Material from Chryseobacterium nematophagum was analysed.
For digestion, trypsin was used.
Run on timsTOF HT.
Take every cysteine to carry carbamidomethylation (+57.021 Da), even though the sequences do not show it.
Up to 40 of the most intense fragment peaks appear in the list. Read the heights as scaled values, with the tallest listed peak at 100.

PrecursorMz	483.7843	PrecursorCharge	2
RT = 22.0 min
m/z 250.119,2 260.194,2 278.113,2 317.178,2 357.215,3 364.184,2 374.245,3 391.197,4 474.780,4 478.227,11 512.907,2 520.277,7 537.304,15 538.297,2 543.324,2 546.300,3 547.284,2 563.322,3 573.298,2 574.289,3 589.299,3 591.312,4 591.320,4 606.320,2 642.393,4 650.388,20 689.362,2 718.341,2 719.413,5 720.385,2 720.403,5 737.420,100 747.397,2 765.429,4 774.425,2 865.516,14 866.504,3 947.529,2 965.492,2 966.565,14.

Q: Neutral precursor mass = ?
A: The neutral mass is 965.554 Da, from (m/z − 1.00728) × 2.

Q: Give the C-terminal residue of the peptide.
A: The residue is lysine (K).

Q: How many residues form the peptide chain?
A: A total of 8 residues.

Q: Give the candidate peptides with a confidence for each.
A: TKSIYNLK (firm)

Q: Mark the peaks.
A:
737.42	y6
650.39	y5
537.30	y4
966.57	precursor
865.52	y7
478.23	SIYN internal
520.28	y4-NH3
719.41	y6-H2O
391.20	IYN internal
474.78	precursor-H2O++
357.22	y3-NH3
374.25	y3
689.36	b6-H2O
278.11	YN internal
250.12	YN-CO internal
260.19	y2

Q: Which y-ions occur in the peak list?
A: y2, y3, y4, y5, y6 and y7.